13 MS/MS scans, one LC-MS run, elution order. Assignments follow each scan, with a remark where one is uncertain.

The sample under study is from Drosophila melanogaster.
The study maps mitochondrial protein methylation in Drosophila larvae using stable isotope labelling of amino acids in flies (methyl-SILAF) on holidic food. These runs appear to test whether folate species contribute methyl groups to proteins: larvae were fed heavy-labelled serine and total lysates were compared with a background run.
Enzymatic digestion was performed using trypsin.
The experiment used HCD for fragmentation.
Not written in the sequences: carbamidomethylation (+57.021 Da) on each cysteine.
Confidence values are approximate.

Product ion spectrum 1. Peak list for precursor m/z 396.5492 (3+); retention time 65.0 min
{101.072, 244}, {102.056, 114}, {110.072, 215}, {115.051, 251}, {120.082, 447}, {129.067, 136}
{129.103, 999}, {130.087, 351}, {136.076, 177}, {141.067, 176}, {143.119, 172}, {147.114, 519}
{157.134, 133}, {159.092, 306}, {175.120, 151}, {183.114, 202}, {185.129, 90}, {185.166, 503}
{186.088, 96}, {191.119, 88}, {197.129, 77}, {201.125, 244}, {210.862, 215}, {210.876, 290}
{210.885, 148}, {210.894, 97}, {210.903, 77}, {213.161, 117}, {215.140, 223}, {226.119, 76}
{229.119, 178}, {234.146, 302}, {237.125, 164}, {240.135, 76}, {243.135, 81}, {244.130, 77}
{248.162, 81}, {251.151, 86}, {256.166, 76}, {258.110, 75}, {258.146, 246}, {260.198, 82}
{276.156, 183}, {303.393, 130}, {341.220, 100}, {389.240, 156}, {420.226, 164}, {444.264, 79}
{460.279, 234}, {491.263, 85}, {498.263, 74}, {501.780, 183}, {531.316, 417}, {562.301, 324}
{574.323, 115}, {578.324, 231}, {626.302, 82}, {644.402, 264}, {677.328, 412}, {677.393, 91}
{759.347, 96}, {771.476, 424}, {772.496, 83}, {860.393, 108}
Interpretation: GGAN(+0.98)DKIAALEK
Conf.: 99%
Matched peaks:
102.056 imm. E
115.051 b2
129.103 y1-H2O
130.087 y1-NH3
147.114 y1
186.088 b3
256.166 internal IAA
258.146 y2-H2O
276.156 y2
389.240 y3
444.264 y8^2+
460.279 y4
501.780 y9^2+
531.316 y5
644.402 y6
772.496 y7

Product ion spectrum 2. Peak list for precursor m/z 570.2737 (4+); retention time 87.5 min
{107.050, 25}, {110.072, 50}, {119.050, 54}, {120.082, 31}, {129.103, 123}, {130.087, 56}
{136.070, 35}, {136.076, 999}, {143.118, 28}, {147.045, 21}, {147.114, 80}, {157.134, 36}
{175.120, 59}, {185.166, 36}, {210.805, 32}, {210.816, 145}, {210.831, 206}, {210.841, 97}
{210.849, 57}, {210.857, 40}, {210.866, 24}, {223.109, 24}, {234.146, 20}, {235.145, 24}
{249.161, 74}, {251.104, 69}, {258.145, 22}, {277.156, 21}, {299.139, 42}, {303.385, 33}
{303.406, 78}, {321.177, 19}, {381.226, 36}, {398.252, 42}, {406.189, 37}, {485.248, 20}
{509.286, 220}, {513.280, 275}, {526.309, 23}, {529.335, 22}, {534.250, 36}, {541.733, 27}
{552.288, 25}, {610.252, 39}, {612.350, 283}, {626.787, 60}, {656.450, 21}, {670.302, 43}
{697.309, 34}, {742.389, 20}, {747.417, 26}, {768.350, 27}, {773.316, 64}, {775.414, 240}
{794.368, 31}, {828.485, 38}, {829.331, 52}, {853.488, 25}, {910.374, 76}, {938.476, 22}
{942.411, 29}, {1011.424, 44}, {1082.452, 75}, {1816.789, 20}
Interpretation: LRGADVYYSGIATHYCESSK isolated at M+1
Conf.: 99%
Matched peaks:
110.072 imm. H
129.103 y1-H2O
130.087 y1-NH3
136.076 imm. Y
147.114 y1
223.109 internal YS-CO
234.146 y2
251.104 internal YS
258.145 internal SGI
321.177 y3
381.226 b4-NH3
398.252 b4
513.280 b5
541.733 y9^2+
610.252 y5
612.350 b6
626.787 y11^2+
670.302 y12^2+
747.417 a7
773.316 y6
775.414 b7
910.374 y7
938.476 b8
1011.424 y8
1082.452 y9

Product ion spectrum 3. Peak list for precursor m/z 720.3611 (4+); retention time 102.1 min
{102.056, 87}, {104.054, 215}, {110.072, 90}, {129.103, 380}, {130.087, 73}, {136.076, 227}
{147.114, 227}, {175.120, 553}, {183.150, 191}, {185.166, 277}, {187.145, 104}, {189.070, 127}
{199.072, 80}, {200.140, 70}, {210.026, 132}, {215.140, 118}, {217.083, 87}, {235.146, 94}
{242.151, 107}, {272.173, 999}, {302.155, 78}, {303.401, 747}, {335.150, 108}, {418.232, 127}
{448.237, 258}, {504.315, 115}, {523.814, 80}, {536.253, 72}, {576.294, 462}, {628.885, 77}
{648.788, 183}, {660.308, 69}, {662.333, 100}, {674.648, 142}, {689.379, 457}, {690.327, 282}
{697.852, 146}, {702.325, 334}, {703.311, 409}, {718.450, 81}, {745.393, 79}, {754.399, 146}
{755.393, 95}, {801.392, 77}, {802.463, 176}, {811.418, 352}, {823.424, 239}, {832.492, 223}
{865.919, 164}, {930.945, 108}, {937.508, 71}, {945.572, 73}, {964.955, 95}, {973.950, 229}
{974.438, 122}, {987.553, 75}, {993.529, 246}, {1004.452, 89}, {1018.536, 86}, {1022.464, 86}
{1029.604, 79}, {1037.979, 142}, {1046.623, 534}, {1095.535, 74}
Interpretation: VYNAAYHERPLSEAEQSEILQICR isolated at M+2
Conf.: 90%
Matched peaks:
102.056 imm. E
110.072 imm. H
136.076 imm. Y
175.120 y1
235.146 a2
335.150 y2
448.237 y3
576.294 y4
689.379 y5
801.392 b14^2+
802.463 y6
865.919 b15^2+
964.955 b17-NH3^2+
1018.536 y8
1037.979 b18^2+

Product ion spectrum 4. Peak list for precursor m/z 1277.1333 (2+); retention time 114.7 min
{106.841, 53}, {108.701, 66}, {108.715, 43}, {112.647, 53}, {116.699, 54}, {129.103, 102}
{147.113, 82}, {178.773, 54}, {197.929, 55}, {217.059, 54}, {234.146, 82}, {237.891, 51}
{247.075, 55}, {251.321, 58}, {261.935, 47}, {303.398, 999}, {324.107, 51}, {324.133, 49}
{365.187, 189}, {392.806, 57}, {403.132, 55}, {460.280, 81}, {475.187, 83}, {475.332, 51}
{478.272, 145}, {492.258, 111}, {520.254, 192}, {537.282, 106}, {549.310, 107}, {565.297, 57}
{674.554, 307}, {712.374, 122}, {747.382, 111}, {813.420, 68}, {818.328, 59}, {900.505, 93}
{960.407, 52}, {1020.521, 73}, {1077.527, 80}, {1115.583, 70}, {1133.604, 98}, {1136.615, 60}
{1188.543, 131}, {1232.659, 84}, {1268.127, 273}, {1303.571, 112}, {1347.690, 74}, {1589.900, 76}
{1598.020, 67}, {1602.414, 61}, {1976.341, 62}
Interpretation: QGTLHGGLTATIVDNCTTYALMSK isolated at M+1
Conf.: 90%
Matched peaks:
129.103 y1-H2O
147.113 y1
234.146 y2
365.187 y3
478.272 y4
520.254 b5-NH3
537.282 b5
549.310 y5
712.374 y6
747.382 b8-NH3
813.420 y7
1020.521 b11-NH3
1133.604 b12-NH3
1188.543 y10
1232.659 b13-NH3
1268.127 precursor-NH3^2+
1303.571 y11
1347.690 b14-NH3

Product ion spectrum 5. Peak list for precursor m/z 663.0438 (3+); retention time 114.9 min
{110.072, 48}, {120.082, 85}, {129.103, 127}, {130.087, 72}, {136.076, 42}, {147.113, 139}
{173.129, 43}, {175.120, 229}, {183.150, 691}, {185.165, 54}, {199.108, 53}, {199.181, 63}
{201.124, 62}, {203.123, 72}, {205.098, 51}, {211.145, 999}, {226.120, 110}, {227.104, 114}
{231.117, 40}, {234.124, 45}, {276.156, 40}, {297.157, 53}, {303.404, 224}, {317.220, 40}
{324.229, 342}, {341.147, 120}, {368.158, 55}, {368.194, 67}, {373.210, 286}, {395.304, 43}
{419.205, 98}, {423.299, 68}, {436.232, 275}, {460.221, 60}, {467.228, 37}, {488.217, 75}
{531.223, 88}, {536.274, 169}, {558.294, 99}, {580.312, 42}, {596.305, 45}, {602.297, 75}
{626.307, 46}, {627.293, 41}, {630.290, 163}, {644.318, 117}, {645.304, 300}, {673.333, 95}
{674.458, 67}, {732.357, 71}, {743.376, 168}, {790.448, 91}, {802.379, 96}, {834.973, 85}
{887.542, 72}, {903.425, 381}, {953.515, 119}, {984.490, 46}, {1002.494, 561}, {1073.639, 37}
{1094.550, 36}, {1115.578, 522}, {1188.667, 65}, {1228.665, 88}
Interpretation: FGIPQAAIDSVNTNKIGLK isolated at M+1
Conf.: 90%
Matched peaks:
120.082 imm. F
129.103 y1-H2O
130.087 y1-NH3
147.113 y1
205.098 b2
317.220 y3
834.973 y16^2+
887.542 y8
1073.639 y10
1188.667 y11

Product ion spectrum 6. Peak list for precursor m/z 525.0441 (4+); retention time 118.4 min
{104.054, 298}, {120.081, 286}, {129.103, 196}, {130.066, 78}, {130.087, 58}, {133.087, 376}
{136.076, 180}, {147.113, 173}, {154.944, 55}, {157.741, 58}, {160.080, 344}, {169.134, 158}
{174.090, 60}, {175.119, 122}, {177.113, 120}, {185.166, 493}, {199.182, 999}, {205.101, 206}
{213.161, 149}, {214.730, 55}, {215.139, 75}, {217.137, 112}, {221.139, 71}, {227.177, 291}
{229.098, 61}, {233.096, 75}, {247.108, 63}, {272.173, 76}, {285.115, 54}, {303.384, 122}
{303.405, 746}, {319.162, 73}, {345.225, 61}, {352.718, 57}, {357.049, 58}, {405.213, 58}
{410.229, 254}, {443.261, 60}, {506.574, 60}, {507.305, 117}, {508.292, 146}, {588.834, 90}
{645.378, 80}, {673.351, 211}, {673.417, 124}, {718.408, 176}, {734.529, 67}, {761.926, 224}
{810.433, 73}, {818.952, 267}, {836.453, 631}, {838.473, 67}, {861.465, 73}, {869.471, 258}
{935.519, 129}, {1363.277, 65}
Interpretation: LLMTNSFLLKDDRLYPR isolated at M+2
Conf.: 99%
Matched peaks:
104.054 imm. M
120.081 imm. F
136.076 imm. Y
175.119 y1
199.182 a2
227.177 b2
272.173 y2
352.718 y5^2+
410.229 y6^2+
508.292 y12^3+
718.408 y11^2+
761.926 y12^2+
810.433 y13-NH3^2+
818.952 y13^2+
869.471 y14^2+

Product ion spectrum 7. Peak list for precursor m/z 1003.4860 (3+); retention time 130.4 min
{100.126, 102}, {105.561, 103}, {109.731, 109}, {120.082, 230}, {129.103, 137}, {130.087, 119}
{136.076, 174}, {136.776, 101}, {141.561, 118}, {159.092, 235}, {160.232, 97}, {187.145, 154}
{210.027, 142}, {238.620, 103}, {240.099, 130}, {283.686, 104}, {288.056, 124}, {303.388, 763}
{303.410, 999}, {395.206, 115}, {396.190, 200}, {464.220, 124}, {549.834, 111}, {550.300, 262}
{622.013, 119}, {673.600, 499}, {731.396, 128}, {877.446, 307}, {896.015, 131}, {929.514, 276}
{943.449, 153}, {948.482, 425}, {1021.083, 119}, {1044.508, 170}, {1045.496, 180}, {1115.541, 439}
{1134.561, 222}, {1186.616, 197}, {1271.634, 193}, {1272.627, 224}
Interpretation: SRIDEYLAWQQTNMGVATTEYFQQK isolated at M+1
Conf.: 85%
Matched peaks:
120.082 imm. F
129.103 y1-H2O
130.087 y1-NH3
136.076 imm. Y
159.092 imm. W
550.300 y4
877.446 b7
943.449 y7
948.482 b8
1044.508 y8
1115.541 y9
1134.561 b9
1271.634 y11
1272.627 y11 isotope

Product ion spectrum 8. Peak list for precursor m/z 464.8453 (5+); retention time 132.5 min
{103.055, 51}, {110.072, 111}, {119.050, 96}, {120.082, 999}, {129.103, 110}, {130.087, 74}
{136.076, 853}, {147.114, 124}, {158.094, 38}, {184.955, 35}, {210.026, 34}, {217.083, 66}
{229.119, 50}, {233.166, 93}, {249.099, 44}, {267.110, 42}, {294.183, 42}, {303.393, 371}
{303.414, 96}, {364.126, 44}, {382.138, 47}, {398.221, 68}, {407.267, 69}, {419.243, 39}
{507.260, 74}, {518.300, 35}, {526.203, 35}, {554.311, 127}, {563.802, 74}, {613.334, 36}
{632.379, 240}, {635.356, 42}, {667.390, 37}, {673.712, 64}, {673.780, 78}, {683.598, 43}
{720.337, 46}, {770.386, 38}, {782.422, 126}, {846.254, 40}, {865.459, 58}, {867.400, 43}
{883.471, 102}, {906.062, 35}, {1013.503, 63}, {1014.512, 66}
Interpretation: FLHGVLDTYFIDEHPQLFK isolated at M+1
Conf.: 99%
Matched peaks:
110.072 imm. H
120.082 imm. F
129.103 y1-H2O
130.087 y1-NH3
136.076 imm. Y
147.114 y1
217.083 internal DT
229.119 internal LD
233.166 a2
249.099 internal EH-H2O
267.110 internal EH
294.183 y2
364.126 internal DEH-H2O
382.138 internal DEH
398.221 b3
407.267 y3
507.260 y8^2+
518.300 y4-NH3
554.311 b5
563.802 y9^2+
632.379 y5
667.390 b6
782.422 b7
865.459 b8-H2O
883.471 b8
1013.503 y8
1014.512 y8 isotope

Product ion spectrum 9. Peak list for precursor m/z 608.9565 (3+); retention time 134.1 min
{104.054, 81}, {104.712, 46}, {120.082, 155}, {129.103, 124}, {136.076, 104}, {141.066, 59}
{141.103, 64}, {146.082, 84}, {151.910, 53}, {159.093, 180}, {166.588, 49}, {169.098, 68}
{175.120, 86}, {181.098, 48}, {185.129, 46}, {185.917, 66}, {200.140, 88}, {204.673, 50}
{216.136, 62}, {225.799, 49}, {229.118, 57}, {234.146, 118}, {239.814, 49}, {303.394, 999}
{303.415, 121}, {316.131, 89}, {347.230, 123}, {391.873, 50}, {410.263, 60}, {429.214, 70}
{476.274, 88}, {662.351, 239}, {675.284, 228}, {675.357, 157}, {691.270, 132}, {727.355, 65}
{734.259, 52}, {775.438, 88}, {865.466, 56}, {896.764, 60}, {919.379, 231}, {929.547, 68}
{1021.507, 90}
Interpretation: GDAQPAEIDMLWEISK + a sodium ion in place of a proton (+21.982 Da) (site open)
Conf.: 90%
Matched peaks:
104.054 imm. M
129.103 y1-H2O
159.093 imm. W
216.136 y2-H2O
234.146 y2
347.230 y3
429.214 internal LWE
476.274 y4
662.351 y5
691.270 b7
727.355 y12^2+
775.438 y6
919.379 b9
1021.507 y8

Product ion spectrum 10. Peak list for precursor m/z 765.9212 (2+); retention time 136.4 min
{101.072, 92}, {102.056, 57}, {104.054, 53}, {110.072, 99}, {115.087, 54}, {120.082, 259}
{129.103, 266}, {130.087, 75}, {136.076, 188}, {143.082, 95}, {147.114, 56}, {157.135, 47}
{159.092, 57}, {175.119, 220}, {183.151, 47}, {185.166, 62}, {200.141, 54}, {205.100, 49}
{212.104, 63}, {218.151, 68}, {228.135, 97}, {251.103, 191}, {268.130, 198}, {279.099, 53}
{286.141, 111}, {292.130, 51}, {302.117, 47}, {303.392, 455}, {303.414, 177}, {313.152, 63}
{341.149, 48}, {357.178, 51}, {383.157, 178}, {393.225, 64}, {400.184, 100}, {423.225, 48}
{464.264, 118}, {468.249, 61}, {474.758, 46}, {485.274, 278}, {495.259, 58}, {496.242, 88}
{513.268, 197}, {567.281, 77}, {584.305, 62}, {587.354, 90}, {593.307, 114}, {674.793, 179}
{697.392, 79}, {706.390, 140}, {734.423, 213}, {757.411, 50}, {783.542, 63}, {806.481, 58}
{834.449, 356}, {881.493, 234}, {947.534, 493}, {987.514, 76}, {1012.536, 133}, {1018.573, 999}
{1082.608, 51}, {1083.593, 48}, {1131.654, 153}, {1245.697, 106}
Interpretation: (+27.99)-KENIALQLEAAFR
Conf.: 75%
Matched peaks:
101.072 imm. Q
102.056 imm. E
115.087 internal AA-CO
120.082 imm. F
129.103 a1
143.082 internal AA
175.119 y1
200.141 internal NI-CO
228.135 internal NI
268.130 b2-H2O
286.141 b2
357.178 internal ENI
383.157 b3-NH3
393.225 y3
400.184 b3
464.264 y4
485.274 a4
495.259 b4-H2O
496.242 b4-NH3
513.268 b4
567.281 b5-NH3
584.305 b5
593.307 y5
697.392 b6
706.390 y6
757.411 precursor-NH3^2+
834.449 y7
947.534 y8
1018.573 y9
1131.654 y10
1245.697 y11

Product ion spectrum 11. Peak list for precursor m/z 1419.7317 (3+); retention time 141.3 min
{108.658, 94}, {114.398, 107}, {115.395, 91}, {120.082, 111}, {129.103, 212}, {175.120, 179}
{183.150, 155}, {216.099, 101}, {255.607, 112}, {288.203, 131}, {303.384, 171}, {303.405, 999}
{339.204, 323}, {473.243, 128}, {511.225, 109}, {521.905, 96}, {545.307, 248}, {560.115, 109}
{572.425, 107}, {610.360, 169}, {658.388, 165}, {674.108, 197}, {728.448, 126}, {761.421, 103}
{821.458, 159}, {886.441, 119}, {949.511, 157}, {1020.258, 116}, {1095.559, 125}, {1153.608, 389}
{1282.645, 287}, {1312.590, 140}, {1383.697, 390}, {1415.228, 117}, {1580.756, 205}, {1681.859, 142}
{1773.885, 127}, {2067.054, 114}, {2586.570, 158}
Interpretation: SDAKKPLAEENFSYPIQSAIIASNGQLTEGFQYIQELR isolated at M+1
Conf.: 85%
Also possible: SDAKKPLAEENFSYPIQSAIIASN(+0.98)GQLTEGFQYIQELR, probability 5%
Matched peaks for the first candidate:
120.082 imm. F
175.120 y1
216.099 internal QS
288.203 y2
339.204 internal PIQ
545.307 y4
610.360 internal PIQSAI
658.388 y5
821.458 y6
949.511 y7
1095.559 b20^2+
1153.608 y9
1282.645 y10
1383.697 y11
1580.756 b14
1681.859 y14
1773.885 b16-NH3
2067.054 y18

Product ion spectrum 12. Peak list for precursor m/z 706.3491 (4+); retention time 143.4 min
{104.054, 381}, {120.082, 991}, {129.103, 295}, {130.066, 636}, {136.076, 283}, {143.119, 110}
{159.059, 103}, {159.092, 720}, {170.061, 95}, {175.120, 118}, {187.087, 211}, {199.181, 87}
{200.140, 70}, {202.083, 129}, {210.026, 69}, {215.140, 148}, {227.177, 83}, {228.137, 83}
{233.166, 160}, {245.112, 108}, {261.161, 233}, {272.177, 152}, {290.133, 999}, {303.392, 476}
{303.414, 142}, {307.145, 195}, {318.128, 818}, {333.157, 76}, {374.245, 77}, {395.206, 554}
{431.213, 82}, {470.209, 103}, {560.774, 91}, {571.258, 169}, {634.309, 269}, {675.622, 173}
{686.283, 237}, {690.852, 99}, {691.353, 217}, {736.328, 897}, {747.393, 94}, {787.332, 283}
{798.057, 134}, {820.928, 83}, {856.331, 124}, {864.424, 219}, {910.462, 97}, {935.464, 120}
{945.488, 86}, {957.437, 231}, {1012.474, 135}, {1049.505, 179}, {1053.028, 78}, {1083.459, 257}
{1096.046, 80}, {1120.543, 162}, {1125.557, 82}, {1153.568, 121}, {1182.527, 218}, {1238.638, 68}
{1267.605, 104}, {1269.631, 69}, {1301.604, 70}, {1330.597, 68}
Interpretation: MWISNSDVAGVFLIFANAKPEDGYR + a sodium ion in place of a proton (+21.982 Da) (site open)
Conf.: 90%
Matched peaks:
104.054 imm. M
120.082 imm. F
136.076 imm. Y
159.092 imm. W
175.120 y1
199.181 internal LI-CO
200.140 internal AK
202.083 internal SN
227.177 internal LI
228.137 internal VAG
233.166 internal FL-CO
261.161 internal FL
290.133 a2
318.128 b2
333.157 internal FAN
374.245 internal FLI
395.206 y3
431.213 b3
560.774 y10^2+
634.309 y11^2+
690.852 y12^2+
736.328 y6
747.393 y13^2+
798.057 y22^3+
820.928 y14^2+
856.331 b7
864.424 y7
935.464 y8
1049.505 y9
1083.459 b10
1096.046 y20^2+
1120.543 y10
1182.527 b11
1267.605 y11

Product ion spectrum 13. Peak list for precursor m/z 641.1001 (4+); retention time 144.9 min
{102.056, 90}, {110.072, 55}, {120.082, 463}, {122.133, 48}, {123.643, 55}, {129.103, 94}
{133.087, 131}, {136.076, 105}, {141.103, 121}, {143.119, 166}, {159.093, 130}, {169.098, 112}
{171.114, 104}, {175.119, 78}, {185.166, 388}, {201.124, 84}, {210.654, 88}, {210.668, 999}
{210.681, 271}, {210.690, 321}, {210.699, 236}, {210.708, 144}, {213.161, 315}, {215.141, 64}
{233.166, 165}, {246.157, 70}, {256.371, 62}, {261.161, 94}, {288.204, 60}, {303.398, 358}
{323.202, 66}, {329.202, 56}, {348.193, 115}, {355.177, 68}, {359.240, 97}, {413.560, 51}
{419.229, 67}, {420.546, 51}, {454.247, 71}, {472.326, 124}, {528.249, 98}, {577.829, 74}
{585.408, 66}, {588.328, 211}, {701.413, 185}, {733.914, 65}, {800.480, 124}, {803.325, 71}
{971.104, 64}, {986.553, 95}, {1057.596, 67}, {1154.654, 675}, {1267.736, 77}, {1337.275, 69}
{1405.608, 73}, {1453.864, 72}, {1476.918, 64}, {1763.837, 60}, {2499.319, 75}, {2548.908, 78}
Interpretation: VILGGGM(+15.99)CAASLFIPAWVLYHIR isolated at M+1
Conf.: 90%
Matched peaks:
110.072 imm. H
120.082 imm. F
136.076 imm. Y
159.093 imm. W
175.119 y1
185.166 a2
213.161 b2
288.204 y2
348.193 internal SLF
355.177 internal PAW
419.229 internal ASLF
454.247 internal PAWV
577.829 y9^2+
588.328 y4
701.413 y5
800.480 y6
986.553 y7
1057.596 y8
1154.654 y9
1267.736 y10